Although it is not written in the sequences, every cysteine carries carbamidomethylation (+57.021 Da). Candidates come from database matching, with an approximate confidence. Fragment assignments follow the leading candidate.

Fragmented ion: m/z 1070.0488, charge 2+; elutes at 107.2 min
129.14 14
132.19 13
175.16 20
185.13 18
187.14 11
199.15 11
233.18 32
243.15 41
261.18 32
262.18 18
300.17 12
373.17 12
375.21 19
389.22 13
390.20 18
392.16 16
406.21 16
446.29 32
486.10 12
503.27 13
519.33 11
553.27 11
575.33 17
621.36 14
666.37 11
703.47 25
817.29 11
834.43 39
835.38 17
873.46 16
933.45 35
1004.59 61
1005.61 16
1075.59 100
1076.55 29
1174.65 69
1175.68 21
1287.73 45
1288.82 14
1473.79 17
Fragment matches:
175.16	y1
233.18	a2
243.15	b2-H2O
261.18	b2
375.21	b3
389.22	y3
446.29	y4
503.27	b4
575.33	y5
666.37	b5
703.47	y6
834.43	y7
933.45	y8
1004.59	y9
1005.61	y9 isotope
1075.59	y10
1076.55	y10 isotope
1174.65	y11
1175.68	y11 isotope
1287.73	y12
1288.82	y12 isotope
1473.79	y14
Proposed peptides:
1) IFNQYGELVAAVMQEGLTR [99%]
Modifications: none | Calculated mass: 2138.0830 Da | Bond coverage: 15 of 18 | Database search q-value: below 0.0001 | Taxon: Mycolicibacterium smegmatis | Observed mass: 2138.083 Da | Residues whose order the peaks leave open: I1-F2, G6-E7, L17-T18

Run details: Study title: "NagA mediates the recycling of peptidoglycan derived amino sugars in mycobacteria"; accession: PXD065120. The sample originates from Mycolicibacterium smegmatis. Recorded for this sample: material: whole cells; medium: Middlebrook 7H9; time: mid-exponential phase (OD600 0.8); genotype: wild type. The protease used was trypsin. Acquisition was done on Orbitrap Fusion. The fragment scans are low resolution (about ±0.5 m/z).